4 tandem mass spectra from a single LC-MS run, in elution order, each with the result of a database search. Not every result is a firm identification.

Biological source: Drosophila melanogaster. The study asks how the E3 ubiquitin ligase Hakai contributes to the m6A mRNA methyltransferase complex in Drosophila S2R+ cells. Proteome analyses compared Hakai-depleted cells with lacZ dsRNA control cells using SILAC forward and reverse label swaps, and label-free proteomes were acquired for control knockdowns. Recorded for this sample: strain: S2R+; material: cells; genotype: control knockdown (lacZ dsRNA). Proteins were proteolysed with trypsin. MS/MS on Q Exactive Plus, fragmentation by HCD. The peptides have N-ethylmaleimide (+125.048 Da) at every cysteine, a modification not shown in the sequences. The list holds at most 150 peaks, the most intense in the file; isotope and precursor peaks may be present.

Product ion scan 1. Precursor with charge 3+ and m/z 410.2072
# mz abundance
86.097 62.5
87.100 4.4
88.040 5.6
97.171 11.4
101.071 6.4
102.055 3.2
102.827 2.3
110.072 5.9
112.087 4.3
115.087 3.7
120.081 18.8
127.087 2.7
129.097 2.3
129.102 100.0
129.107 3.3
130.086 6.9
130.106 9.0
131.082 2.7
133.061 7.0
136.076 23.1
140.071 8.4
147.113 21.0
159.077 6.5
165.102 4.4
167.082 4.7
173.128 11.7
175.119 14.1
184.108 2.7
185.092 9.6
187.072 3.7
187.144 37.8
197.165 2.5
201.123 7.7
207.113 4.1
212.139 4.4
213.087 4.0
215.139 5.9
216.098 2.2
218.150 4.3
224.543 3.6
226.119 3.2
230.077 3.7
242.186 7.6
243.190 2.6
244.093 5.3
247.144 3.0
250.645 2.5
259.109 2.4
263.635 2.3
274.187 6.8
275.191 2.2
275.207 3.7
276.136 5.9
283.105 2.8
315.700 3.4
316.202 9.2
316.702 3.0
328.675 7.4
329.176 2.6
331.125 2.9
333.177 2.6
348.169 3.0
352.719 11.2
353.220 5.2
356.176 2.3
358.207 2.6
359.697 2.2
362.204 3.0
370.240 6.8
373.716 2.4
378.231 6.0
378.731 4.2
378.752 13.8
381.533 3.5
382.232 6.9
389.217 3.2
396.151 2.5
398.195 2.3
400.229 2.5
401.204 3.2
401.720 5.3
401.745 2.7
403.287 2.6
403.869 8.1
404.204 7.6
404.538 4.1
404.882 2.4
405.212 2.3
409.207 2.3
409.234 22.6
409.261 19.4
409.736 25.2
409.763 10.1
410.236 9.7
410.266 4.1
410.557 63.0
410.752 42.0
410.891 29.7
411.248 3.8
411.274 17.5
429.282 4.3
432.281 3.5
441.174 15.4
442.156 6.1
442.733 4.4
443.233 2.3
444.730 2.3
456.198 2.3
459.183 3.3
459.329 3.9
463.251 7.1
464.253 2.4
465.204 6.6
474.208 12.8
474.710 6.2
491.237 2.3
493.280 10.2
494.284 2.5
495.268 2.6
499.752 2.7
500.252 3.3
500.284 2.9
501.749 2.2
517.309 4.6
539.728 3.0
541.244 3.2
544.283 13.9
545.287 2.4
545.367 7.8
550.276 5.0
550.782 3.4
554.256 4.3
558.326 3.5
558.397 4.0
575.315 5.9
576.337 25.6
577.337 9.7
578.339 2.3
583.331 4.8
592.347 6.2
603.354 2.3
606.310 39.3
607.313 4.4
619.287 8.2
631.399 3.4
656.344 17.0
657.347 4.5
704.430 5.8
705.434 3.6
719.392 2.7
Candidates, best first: {"QTNDIYAM(ox)KK picked at isotope +1": "confident"}
Source protein: non-specific serine/threonine protein kinase (sti, M9PI41) | Location: 134-143 | Stretches of unproven order: A7-M8
Marked peaks: 129.10: y1-H2O, 86.10: L/I immonium, 136.08: Y immonium, 147.11: y1, 656.34: y5, 441.17: b4-H2O, 493.28: y4, 130.11: y1-H2O isotope, 403.87: p-H2O 3+, 404.20: p-H2O 3+ isotope, 328.68: y5 2+, 130.09: y1-NH3, 101.07: a1, 592.35: y5-CH4SO, 442.16: b4-NH3, 88.04: D immonium, 550.28: y9 2+, 657.35: y5 isotope, 442.73: y7 2+, 87.10: L/I immonium isotope, 554.26: b5-H2O, 429.28: y4-CH4SO, 404.54: p-H2O 3+ 2nd isotope, 213.09: b2-NH3, 275.21: y2, 705.43: y6-CH4SO, 550.78: y9 2+ isotope, 500.25: y8 2+ isotope, 459.18: b4, 247.14: y4 2+, 331.13: internal TND, 499.75: y8 2+, 329.18: y5 2+ isotope, 494.28: y4 isotope, 491.24: y8-NH3 2+, 443.23: y7 2+ isotope

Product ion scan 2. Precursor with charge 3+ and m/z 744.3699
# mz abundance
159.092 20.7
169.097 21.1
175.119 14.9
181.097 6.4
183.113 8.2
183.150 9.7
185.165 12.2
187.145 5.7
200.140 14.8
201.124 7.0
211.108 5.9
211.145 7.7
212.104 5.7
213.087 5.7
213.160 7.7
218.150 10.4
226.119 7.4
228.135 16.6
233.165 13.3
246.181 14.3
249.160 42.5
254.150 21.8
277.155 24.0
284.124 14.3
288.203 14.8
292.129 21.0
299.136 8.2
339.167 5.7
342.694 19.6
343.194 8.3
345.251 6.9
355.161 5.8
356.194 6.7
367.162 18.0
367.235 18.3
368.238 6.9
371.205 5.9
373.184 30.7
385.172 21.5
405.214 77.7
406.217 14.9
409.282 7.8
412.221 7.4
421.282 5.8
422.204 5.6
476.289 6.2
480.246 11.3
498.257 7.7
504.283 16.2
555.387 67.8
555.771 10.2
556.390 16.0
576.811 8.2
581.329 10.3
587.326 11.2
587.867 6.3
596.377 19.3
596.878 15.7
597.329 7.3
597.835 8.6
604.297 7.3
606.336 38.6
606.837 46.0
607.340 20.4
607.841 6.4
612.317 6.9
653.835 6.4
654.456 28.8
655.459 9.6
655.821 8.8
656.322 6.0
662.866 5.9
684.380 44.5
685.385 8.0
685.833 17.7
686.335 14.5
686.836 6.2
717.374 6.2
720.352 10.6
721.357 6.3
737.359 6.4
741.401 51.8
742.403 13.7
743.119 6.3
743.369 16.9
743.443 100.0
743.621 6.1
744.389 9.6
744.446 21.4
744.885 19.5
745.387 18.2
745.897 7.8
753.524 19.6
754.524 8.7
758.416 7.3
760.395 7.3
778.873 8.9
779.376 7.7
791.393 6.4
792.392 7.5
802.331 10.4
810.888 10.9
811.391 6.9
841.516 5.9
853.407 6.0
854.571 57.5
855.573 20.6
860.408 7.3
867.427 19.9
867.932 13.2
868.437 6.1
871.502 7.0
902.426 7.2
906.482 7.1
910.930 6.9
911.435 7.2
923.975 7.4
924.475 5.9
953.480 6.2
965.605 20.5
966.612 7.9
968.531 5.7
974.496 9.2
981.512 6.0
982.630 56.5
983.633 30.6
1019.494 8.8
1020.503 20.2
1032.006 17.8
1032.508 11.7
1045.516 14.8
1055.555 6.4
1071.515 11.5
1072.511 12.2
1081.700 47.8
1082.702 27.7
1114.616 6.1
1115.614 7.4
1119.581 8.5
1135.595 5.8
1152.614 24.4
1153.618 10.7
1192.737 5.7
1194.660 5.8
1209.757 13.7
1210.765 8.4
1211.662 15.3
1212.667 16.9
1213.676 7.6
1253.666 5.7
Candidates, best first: {"(+26)-AADTILFYHQGGVDIGDVDAK": "possible"}
Marked peaks: 385.17: b4, 169.10: b2, 867.43: y16 2+, 367.16: b4-H2O, 1032.01: y19 2+, 1045.52: y11, 200.14: y2-H2O, 284.12: b3, 867.93: y16 2+ isotope, 1032.51: y19 2+ isotope, 480.25: b5-H2O, 810.89: y15 2+, 218.15: y2, 974.50: y18 2+, 655.82: y13 2+, 498.26: b5, 923.98: y17 2+, 758.42: b7, 604.30: y6, 201.12: y2-NH3, 811.39: y15 2+ isotope, 737.36: y14 2+, 717.37: y7, 868.44: y16 2+ 2nd isotope, 656.32: y13 2+ isotope, 924.48: y17 2+ isotope

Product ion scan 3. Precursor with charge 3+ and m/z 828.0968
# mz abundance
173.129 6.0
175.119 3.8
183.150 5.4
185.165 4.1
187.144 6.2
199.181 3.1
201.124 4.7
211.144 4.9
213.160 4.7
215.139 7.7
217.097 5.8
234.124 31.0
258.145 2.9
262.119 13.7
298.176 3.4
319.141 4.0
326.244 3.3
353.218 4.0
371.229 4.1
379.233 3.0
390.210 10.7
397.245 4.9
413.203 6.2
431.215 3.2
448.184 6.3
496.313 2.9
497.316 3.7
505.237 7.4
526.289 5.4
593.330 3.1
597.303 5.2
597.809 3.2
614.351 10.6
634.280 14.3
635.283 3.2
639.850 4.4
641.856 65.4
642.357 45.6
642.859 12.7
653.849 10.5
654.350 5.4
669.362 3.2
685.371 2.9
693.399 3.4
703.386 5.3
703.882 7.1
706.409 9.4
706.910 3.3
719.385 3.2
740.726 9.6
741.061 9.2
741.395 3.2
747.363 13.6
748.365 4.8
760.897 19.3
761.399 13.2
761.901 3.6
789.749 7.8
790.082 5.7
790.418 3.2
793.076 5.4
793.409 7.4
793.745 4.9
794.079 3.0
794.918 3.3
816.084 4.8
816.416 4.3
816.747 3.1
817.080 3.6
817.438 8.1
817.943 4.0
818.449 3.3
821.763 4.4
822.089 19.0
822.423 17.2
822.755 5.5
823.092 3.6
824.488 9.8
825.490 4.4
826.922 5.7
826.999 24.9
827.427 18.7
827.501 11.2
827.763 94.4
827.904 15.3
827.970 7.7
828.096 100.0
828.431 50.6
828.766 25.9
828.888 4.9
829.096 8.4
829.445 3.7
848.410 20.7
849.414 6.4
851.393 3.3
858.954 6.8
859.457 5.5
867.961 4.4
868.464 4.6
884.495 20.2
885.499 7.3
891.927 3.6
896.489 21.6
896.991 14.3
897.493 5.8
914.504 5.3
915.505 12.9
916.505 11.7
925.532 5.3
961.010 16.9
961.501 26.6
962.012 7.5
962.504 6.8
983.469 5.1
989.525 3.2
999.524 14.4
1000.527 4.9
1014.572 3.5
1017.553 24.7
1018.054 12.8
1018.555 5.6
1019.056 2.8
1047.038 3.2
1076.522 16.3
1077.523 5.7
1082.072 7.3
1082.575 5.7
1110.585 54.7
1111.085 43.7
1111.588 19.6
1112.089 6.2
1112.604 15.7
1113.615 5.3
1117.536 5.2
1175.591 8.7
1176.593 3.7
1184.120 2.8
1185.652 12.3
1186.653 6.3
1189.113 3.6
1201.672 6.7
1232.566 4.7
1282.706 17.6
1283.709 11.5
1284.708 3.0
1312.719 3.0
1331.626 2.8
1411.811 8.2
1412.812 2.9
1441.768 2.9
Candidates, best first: {"NFGELEHRPLLVDLTIEDQSR picked at isotope +1": "confident"}
Stretches of unproven order: H7-R8, P9-L10, Q19-S20
Marked peaks: 828.10: p 3+ isotope, 827.76: p 3+, 828.43: p 3+ 2nd isotope, 234.12: a2, 961.50: y8, 828.77: p 3+ 3rd isotope, 1017.55: y17 2+, 896.49: y15 2+, 848.41: y7, 760.90: b13 2+, 822.09: p-NH3 3+, 822.42: p-NH3 3+ isotope, 961.01: y16 2+, 1076.52: y9, 634.28: y5, 896.99: y15 2+ isotope, 262.12: b2, 747.36: y6, 761.40: b13 2+ isotope, 915.51: b16-H2O 2+, 1018.05: y17 2+ isotope, 390.21: y3, 653.85: b11 2+, 740.73: y19 3+, 741.06: y19 3+ isotope, 1175.59: y10, 817.44: b14 2+, 789.75: y20 3+, 215.14: internal LT, 505.24: y4, 1082.07: y18 2+, 703.88: b12 2+ isotope, 858.95: b15-H2O 2+, 962.50: y8 isotope, 849.41: y7 isotope, 448.18: b4, 187.14: internal LT-CO, 897.49: y15 2+ 2nd isotope, 1082.58: y18 2+ isotope, 790.08: y20 3+ isotope, 1077.52: y9 isotope, 1018.56: y17 2+ 2nd isotope, 822.76: p-NH3 3+ 2nd isotope, 859.46: b15-H2O 2+ isotope, 654.35: b11 2+ isotope, 183.15: internal PL-CO, 703.39: b12 2+, 597.30: b10 2+, 983.47: b8, 211.14: internal PL, 748.37: y6 isotope, 213.16: internal LV, 868.46: b15 2+ isotope, 821.76: p-H2O 3+, 867.96: b15 2+, 185.17: internal LV-CO, 817.94: b14 2+ isotope, 319.14: b3, 175.12: y1, 1176.59: y10 isotope, 823.09: p-NH3 3+ 3rd isotope, 761.90: b13 2+ 2nd isotope, 326.24: internal LLV, 818.45: b14 2+ 2nd isotope, 597.81: b10 2+ isotope, 635.28: y5 isotope, 741.40: y19 3+ 2nd isotope, 790.42: y20 3+ 2nd isotope, 1019.06: y17 2+ 3rd isotope, 1184.12: y20 2+

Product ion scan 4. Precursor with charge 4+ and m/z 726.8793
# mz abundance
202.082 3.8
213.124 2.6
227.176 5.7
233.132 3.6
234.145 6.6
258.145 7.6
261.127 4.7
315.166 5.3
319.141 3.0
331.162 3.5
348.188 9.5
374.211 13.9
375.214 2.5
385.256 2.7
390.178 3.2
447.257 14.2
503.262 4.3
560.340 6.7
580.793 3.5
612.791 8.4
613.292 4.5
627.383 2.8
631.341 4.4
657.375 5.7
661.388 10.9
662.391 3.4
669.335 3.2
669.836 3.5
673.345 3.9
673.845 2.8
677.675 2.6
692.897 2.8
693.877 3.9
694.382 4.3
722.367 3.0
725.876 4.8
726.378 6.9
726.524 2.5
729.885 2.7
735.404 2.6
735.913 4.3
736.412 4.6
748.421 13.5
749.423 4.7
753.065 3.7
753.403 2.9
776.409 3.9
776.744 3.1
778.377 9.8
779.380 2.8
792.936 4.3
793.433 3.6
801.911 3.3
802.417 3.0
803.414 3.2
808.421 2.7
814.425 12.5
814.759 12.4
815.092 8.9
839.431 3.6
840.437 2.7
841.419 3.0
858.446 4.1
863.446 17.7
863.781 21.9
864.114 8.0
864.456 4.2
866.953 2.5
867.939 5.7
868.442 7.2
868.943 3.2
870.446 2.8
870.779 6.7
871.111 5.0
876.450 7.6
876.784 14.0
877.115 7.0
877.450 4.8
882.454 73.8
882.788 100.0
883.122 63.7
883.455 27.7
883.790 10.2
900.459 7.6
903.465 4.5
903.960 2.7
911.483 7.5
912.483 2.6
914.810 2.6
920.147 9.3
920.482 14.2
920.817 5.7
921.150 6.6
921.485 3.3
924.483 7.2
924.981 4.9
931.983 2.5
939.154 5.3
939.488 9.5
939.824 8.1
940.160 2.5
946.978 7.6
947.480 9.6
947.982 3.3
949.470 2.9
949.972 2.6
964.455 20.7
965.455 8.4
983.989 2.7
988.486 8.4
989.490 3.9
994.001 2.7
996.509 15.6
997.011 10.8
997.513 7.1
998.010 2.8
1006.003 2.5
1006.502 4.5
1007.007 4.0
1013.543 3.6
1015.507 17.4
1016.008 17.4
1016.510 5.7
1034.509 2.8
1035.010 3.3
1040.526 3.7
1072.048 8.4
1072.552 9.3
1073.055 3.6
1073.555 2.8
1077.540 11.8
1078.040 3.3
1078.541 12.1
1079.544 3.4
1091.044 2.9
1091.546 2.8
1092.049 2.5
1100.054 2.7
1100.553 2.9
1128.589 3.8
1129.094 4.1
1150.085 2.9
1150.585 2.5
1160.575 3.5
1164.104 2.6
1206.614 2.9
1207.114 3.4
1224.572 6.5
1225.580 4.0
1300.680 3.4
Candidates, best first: {"SGLGFNALIHSHRPDLFEYSTIVNSK picked at isotope +2": "confident"}
Source protein: Karst, isoform E (kst, A8JNJ6) | Location: 227-252 | Stretches of unproven order: H12-D15, S25-K26
Marked peaks: 882.79: y23 3+ isotope, 882.45: y23 3+, 883.12: y23 3+ 2nd isotope, 883.46: y23 3+ 3rd isotope, 863.78: y22 3+ isotope, 863.45: y22 3+, 1015.51: y17 2+, 1016.01: y17 2+ isotope, 996.51: b18 2+, 447.26: y4, 920.48: y24 3+ isotope, 748.42: y7, 814.43: y21 3+, 814.76: y21 3+ isotope, 661.39: y6, 997.01: b18 2+ isotope, 947.48: y16 2+ isotope, 939.49: y25 3+ isotope, 348.19: y3, 920.15: y24 3+, 1072.55: y18 2+ isotope, 815.09: y21 3+ 2nd isotope, 1072.05: y18 2+, 939.82: y25 3+ 2nd isotope, 864.11: y22 3+ 2nd isotope, 946.98: y16 2+, 258.15: b3, 911.48: y8, 997.51: b18 2+ 2nd isotope, 726.38: p 4+, 560.34: y5, 234.15: y2, 921.15: y24 3+ 3rd isotope, 920.82: y24 3+ 2nd isotope, 1016.51: y17 2+ 2nd isotope, 227.18: internal LI, 939.15: y25 3+, 315.17: b4, 749.42: y7 isotope, 1006.50: y17-H2O 2+, 903.47: y15 2+, 864.46: y22 3+ 3rd isotope, 858.45: b16 2+, 1129.09: y19 2+ isotope, 1007.01: y17-H2O 2+ isotope, 776.41: y20 3+, 202.08: internal NS, 1128.59: y19 2+, 1040.53: y9, 1073.06: y18 2+ 2nd isotope, 331.16: y3-NH3, 1300.68: y11, 662.39: y6 isotope, 947.98: y16 2+ 2nd isotope, 801.91: b15 2+, 390.18: internal GFNA, 776.74: y20 3+ isotope, 319.14: internal GFN, 802.42: b15 2+ isotope, 1073.56: y18 2+ 3rd isotope, 998.01: b18 2+ 3rd isotope, 903.96: y15 2+ isotope, 1164.10: y20 2+, 912.48: y8 isotope, 931.98: b17 2+, 940.16: y25 3+ 3rd isotope